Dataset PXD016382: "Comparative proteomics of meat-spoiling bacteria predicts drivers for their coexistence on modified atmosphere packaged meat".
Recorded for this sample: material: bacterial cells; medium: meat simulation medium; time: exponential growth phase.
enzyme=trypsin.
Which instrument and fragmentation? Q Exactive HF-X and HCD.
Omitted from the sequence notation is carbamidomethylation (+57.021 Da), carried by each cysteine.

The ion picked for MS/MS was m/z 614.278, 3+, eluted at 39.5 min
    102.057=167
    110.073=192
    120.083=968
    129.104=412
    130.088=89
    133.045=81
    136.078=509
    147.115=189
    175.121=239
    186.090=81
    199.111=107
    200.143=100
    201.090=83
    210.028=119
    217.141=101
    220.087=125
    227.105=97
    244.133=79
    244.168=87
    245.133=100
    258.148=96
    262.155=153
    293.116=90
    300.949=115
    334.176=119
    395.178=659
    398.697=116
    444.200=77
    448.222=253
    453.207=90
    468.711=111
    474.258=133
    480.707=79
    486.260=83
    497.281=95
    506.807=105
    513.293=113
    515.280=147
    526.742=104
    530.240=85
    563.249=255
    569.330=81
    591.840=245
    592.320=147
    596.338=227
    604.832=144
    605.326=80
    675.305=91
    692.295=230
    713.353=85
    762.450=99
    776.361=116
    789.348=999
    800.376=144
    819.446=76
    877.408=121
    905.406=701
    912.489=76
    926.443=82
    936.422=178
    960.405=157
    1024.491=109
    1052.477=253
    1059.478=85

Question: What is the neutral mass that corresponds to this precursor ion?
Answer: It is 1839.812 Da, since (m/z − 1.00728) × 3 gives that value.

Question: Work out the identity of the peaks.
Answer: 175.121 [y(1)], 262.155 [y(2)], 448.222 [y(4)], 563.249 [y(5)], 692.295 [y(6)], 789.348 [y(7)], 395.178 [y(7)(2+)], 936.422 [y(8)], 468.711 [y(8)(2+)], 515.280 [b(5)], 776.361 [b(7)], 905.406 [b(8)], 453.207 [b(8)(2+)], 1052.477 [b(9)], 526.742 [b(9)(2+)], 444.200 [b(8)-H2O(2+)], 877.408 [a(8)], 199.111 [internal PE-CO], 227.105 [internal PE], 245.133 [internal FP], 102.057 [Imm-E], 120.083 [Imm-F], 133.045 [Imm-C(cam)]

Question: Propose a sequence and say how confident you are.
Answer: RPGGFCTEFPEDGESR
Estimated probability: 99%